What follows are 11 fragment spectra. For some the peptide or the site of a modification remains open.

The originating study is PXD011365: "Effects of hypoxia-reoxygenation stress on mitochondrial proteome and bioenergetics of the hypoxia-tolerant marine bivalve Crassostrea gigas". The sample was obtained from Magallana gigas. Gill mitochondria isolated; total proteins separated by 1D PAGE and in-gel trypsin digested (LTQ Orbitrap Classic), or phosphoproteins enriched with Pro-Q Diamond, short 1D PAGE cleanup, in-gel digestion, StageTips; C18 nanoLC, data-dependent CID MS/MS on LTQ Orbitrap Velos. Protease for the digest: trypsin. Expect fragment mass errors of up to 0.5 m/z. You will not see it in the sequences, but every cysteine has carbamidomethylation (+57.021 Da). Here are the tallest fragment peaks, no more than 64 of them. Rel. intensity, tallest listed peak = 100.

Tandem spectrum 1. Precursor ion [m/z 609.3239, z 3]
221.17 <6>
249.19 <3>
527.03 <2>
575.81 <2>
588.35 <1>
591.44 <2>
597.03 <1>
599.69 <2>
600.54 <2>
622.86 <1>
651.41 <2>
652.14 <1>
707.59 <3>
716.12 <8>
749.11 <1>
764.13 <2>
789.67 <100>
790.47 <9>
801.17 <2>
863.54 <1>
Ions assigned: y13++ at 789.67, y12++ at 716.12, a2 at 221.17, b2 at 249.19
Sequence: TFFEEQTELAEIIKK (confidence 60%)

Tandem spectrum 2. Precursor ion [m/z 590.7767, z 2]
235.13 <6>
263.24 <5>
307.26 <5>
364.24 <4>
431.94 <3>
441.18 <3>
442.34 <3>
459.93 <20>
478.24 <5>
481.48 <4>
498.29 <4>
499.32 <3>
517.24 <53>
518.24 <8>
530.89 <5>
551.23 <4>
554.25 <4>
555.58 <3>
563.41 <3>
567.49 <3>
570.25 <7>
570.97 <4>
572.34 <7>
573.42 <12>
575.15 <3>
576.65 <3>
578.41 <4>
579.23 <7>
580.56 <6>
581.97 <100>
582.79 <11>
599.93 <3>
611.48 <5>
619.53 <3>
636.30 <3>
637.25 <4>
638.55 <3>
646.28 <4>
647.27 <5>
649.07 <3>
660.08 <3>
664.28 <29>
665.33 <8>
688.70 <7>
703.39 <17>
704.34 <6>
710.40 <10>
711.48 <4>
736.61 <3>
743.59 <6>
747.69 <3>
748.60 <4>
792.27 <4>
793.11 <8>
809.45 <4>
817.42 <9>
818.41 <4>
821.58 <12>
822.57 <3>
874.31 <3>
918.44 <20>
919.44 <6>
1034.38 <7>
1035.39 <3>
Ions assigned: parent-H2O++ at 581.97, y4 at 517.24, b5 at 664.28, y7++ at 459.93, y7 at 918.44, y5 at 703.39, y6 at 817.42, b5 M+1 at 665.33, y4 M+1 at 518.24, b8 at 1034.38, a2 at 235.13, y5 M+1 at 704.34, y7 M+1 at 919.44, b5-NH3 at 647.27, b2 at 263.24, b4 at 478.24, y2 at 307.26, b5-H2O at 646.28, y6 M+1 at 818.41, b3 at 364.24, b7 at 874.31, a5 at 636.30, b8 M+1 at 1035.39
Sequence: DFTNWPICK (confidence 99%)
Theoretical neutral mass: 1179.5383 Da; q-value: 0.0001

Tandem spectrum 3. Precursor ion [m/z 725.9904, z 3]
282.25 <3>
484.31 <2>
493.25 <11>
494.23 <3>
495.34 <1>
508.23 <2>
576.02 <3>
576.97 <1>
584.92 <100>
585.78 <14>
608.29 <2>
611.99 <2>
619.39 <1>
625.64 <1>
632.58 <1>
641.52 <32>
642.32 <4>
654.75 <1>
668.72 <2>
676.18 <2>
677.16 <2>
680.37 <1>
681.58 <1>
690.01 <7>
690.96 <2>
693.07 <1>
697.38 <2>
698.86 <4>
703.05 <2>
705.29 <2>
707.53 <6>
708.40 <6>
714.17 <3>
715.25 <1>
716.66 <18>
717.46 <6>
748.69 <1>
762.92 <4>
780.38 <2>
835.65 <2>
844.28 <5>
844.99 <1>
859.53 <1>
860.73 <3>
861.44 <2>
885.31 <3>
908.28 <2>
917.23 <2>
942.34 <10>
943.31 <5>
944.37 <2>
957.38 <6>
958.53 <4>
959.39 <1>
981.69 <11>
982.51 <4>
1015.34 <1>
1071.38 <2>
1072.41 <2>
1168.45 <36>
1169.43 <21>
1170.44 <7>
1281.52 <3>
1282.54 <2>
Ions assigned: y6-NH3 at 641.52, b13++ at 716.66, a9 at 942.34, y6-NH3 M+1 at 642.32
Sequence: GSDTGTYQCMSENSEGVLLK (confidence 60%)

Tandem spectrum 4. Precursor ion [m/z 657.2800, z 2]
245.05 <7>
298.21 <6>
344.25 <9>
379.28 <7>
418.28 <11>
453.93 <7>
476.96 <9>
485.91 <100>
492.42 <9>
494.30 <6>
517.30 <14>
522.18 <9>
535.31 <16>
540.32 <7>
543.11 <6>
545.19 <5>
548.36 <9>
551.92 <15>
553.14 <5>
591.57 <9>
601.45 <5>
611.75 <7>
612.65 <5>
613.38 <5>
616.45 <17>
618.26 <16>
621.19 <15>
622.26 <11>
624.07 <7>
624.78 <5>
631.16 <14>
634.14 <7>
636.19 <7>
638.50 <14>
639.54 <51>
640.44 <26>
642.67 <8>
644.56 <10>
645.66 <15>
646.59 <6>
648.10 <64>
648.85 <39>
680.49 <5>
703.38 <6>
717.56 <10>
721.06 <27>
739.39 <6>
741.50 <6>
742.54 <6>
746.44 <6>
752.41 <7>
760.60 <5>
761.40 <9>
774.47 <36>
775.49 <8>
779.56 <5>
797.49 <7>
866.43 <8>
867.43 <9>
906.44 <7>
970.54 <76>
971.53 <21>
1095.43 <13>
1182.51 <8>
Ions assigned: parent-H2O++ at 648.10, y5 at 621.19, y9 at 1095.43, y9++ at 548.36, y4 at 492.42, y10 at 1182.51, y7 at 866.43, y6 at 752.41, y3 at 379.28, b5-NH3 at 545.19
Sequence: MSNDNMELMTK (confidence 99%)
Theoretical neutral mass: 1312.5461 Da; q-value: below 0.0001

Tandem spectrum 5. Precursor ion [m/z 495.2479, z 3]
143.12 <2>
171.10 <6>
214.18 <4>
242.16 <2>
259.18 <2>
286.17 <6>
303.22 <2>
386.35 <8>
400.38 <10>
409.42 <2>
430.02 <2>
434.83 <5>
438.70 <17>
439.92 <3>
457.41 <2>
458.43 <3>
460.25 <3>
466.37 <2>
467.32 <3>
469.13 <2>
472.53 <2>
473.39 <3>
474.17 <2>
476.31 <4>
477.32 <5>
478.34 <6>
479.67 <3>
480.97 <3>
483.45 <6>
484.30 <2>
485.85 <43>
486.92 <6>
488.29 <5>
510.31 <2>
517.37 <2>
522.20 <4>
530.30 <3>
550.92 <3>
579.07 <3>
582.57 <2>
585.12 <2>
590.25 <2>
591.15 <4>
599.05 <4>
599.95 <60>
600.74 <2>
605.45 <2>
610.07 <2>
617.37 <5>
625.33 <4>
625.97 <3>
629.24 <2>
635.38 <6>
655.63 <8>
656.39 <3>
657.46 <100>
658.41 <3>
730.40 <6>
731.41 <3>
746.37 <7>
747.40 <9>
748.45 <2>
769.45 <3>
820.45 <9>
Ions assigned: y11++ at 657.46, y10++ at 599.95, y11+++ at 438.70, y10+++ at 400.38, y6++ at 386.35, b2 at 171.10, b3 at 286.17, a2 at 143.12
Sequence: GLDPQDSLFQHAR (confidence 99%)
Theoretical neutral mass: 1482.7215 Da; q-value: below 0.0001

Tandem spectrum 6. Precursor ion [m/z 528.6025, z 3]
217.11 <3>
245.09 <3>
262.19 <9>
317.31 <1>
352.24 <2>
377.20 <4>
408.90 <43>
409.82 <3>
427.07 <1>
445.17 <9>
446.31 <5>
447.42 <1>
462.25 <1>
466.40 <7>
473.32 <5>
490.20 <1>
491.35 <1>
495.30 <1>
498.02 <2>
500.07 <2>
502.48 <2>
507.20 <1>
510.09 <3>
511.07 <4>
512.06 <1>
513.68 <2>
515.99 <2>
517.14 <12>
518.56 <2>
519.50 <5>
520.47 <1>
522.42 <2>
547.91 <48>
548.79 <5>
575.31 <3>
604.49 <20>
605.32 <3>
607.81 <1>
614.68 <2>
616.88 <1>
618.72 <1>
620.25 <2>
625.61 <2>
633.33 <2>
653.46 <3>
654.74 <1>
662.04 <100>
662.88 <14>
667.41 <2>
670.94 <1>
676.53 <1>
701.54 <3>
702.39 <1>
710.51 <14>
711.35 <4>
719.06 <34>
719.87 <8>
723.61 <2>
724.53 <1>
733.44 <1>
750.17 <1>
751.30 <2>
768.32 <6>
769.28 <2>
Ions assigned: y11++ at 662.04, y9++ at 547.91, y7++ at 408.90, y12++ at 719.06, y10++ at 604.49, b12-H2O++ or y12-NH3++ at 710.51, b2 at 262.19, y8++ at 466.40, b6 at 768.32, b3 at 377.20, y5 at 575.31, b2-NH3 at 245.09, b6-NH3 at 751.30, b6 M+1 at 769.28
Sequence: FNDIYDLKEELGK (confidence 99%)
Theoretical neutral mass: 1582.7879 Da; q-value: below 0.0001

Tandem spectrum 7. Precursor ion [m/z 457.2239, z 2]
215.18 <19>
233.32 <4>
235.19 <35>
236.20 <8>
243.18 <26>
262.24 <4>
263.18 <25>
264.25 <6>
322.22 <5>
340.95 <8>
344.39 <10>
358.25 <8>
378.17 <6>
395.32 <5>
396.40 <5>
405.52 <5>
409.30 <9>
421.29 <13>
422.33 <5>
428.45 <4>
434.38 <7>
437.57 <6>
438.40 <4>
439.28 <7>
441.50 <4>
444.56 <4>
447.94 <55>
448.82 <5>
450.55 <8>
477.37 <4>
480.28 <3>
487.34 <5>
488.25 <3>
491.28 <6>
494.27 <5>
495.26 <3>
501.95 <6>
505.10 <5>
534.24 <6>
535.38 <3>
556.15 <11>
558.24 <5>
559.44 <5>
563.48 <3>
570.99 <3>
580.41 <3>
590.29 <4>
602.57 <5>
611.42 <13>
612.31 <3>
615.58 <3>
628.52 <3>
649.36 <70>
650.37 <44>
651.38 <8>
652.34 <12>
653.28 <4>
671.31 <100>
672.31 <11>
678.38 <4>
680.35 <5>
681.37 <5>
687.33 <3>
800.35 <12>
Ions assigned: y5 at 671.31, parent-H2O++ at 447.94, b2 at 243.18, a2 at 215.18, y6 at 800.35, b5 at 652.34, y5 M+1 at 672.31, y3 at 409.30, b3 at 358.25, b4-H2O at 487.34, y2 at 262.24
Sequence: IEDFFSR (confidence 99%)
Theoretical neutral mass: 912.4341 Da; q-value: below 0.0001

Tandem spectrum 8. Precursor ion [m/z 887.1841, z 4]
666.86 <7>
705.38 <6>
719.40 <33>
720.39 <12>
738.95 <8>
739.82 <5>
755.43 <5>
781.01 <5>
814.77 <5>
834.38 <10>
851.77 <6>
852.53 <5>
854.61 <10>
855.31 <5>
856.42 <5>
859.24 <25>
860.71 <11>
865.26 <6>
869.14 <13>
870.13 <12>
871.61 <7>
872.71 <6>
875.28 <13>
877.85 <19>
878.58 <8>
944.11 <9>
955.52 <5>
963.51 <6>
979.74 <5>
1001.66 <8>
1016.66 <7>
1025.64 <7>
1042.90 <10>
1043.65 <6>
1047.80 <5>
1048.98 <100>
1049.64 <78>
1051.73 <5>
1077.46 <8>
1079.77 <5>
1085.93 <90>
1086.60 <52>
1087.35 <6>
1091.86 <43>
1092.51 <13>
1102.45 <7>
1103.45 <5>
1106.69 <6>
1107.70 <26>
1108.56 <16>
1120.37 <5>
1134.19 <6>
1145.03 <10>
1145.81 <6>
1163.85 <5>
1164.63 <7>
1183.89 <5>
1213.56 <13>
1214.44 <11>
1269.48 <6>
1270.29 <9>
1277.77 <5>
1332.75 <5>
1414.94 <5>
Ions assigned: y29+++ at 1048.98, b19++ at 1085.93, y30+++ at 1091.86, y7 at 719.40, y20++ at 1107.70, y22++ at 1213.56, a10 at 1092.51, y7 M+1 at 720.39, y8 at 834.38, y31+++ at 1145.03, b15++ at 854.61, y23++ at 1270.29, y18++ at 1001.66, b12 at 1332.75
Sequence: ICQPSQGVHIVLPDYYSPDKMGLLDPSTSDGR (confidence 90%)
Theoretical neutral mass: 3544.6967 Da; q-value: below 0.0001

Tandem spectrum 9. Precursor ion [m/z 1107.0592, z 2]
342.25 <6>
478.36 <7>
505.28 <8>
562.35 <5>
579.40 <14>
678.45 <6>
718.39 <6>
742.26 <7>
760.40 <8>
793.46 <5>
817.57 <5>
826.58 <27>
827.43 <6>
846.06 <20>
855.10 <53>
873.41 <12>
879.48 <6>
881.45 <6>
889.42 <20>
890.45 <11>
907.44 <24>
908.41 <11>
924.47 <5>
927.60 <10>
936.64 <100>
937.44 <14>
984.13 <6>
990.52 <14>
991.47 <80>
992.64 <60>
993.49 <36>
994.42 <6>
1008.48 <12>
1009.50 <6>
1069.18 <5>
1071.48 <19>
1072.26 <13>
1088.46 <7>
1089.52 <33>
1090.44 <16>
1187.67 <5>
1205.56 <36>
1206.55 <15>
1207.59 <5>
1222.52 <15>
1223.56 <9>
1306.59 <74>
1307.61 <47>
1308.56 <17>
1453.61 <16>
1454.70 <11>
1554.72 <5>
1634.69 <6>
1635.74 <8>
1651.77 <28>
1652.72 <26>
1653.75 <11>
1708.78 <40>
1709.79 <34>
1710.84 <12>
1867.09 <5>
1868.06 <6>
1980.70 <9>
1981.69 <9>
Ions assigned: y17++ at 936.64, y9 at 991.47, y12 at 1306.59, y9 M+1 at 992.64, y16++ at 855.10, y12 M+1 at 1307.61, y16 at 1708.78, y11 at 1205.56, y16 M+1 at 1709.79, b10-H2O at 1089.52, y15 at 1651.77, y15++ at 826.58, y15 M+1 at 1652.72, b8 at 907.44, y16-H2O++ at 846.06, b8-H2O at 889.42, y13 at 1453.61, b10-H2O M+1 at 1090.44, y11 M+1 at 1206.55, b11 at 1222.52, y5 at 579.40, b9-H2O at 990.52, b9 at 1008.48, y13 M+1 at 1454.70, b8 M+1 at 908.41, b8-H2O M+1 at 890.45, y17-H2O++ at 927.60, b11 M+1 at 1223.56, b7 at 760.40, b4 at 505.28, y4 at 478.36, y10-H2O at 1088.46, b7-H2O at 742.26, y18-H2O++ at 984.13, a8 at 879.48, y6 at 678.45, y13-H2O++ at 718.39, b3 at 342.25, b9 M+1 at 1009.50, y15-H2O++ at 817.57, y11-H2O at 1187.67, y14 at 1554.72, y7 at 793.46
Sequence: DLLYGPTFTVDPTDVTMISK (confidence 99%)
Theoretical neutral mass: 2212.0973 Da; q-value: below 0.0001

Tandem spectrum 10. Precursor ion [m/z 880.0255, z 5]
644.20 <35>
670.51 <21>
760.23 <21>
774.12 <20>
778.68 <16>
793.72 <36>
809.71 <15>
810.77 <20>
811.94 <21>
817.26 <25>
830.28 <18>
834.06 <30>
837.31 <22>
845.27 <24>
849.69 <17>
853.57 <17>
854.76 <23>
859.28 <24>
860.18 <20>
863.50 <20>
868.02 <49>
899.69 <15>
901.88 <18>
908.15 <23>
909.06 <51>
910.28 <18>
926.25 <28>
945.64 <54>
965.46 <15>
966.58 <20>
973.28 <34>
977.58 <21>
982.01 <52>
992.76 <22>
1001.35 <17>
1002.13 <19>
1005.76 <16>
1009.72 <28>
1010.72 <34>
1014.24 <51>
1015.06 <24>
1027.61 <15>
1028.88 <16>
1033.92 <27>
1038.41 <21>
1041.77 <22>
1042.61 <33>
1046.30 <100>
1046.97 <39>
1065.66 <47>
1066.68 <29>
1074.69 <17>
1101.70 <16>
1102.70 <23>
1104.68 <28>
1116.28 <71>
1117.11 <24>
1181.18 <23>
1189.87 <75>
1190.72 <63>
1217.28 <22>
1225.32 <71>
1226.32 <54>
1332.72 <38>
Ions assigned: y19++ at 1189.87, y18++ at 1116.28, y20++ at 1225.32, y17++ at 1065.66, y19+++ at 793.72, y10++ at 670.51
Sequence: TNQEFFYRPPINILTLAFTNAEMETDYRDHYLEDTK (confidence 90%)
Theoretical neutral mass: 4395.0794 Da; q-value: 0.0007

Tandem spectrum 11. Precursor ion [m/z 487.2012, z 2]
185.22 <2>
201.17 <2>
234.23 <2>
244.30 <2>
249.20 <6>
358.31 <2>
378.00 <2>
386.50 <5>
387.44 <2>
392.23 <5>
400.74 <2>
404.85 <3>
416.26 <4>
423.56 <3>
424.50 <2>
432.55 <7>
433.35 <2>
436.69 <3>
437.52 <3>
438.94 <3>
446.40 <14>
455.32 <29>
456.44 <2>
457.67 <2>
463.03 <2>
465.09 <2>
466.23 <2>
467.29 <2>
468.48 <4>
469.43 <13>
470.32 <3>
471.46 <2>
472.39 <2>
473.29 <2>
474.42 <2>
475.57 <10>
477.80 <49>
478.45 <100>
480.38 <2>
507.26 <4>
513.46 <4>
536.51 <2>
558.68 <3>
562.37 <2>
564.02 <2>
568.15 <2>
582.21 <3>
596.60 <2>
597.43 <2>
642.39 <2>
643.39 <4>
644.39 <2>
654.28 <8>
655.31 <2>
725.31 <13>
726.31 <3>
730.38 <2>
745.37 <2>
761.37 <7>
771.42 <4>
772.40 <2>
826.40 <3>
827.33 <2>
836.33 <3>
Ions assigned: parent-H2O++ at 478.45, y7 at 725.31, y6 at 654.28, b2 at 249.20, y4 at 392.23, y5 at 507.26, y7 M+1 at 726.31, b5 at 582.21, y8 at 826.40, y6 M+1 at 655.31
Sequence: M[+15.9949]TAM[+15.9949]DSASK (confidence 99%)
Theoretical neutral mass: 972.3892 Da; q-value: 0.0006